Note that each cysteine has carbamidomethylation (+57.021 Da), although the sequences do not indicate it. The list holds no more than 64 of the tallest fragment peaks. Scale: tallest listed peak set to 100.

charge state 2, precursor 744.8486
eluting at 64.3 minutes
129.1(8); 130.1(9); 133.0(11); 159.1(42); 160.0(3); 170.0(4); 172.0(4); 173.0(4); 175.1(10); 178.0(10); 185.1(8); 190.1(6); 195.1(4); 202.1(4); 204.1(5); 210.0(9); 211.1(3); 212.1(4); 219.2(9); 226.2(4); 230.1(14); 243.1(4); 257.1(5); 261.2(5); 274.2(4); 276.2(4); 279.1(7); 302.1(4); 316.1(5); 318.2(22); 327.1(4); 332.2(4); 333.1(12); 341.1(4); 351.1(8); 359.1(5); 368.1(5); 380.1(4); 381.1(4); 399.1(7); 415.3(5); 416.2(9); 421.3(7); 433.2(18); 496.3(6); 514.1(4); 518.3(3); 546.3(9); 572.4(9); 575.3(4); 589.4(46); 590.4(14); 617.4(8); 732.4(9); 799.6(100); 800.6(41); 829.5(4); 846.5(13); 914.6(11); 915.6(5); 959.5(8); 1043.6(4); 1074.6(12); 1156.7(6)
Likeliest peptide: DGCNQDPLPAFVR
Probability correct: 99%
Chemical formula: C63H97N19O21S | Precursor error: -0.0 ppm | Intensity explained: 43% | Bonds covered: 8 of 12
Peak labels: 175.1 is y1, 274.2 is y2, 421.3 is y3, 589.4 is y5, 799.6 is y7, 914.6 is y8, 1156.7 is y10, 173.0 is b2, 333.1 is b3, 575.3 is b5, 257.1 is y2-NH3, 572.4 is y5-NH3, 590.4 is y5 M+1, 800.6 is y7 M+1, 915.6 is y8 M+1

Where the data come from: Proteins were proteolysed with trypsin. Frag. method: HCD. The fragment scans are low resolution (about ±0.5 m/z).